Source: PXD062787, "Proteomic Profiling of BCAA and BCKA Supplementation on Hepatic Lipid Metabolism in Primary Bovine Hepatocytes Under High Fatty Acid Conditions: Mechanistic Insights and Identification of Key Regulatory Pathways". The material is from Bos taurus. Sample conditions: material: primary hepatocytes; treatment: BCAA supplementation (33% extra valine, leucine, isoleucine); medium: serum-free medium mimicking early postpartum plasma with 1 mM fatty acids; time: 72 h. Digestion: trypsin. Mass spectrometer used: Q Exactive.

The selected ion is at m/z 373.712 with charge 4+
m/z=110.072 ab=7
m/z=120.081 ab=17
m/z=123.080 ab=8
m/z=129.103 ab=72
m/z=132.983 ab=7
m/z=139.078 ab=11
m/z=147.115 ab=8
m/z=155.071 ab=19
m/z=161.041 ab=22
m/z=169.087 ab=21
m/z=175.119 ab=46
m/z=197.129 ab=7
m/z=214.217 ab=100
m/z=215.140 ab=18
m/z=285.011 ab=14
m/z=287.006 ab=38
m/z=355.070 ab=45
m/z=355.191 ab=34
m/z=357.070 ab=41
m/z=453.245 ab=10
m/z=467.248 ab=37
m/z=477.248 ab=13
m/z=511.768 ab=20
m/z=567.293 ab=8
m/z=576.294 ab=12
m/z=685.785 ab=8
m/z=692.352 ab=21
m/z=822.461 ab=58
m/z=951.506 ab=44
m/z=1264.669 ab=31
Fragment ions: 175.119 y1; 355.191 y5(2+); 467.248 y7-H2O(2+); 511.768 y8(2+); 567.293 y9-H2O(2+); 576.294 y9(2+); 692.352 y5-NH3; 822.461 y6; 951.506 y7; 1264.669 y10
Rank 1: VKLEAEINTYRR
Confidence: almost certain
PTMs: none | Explained intensity: 39% | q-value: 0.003 | Taxon: Bos taurus | Order not shown by the fragments: V1-K2, N8-R11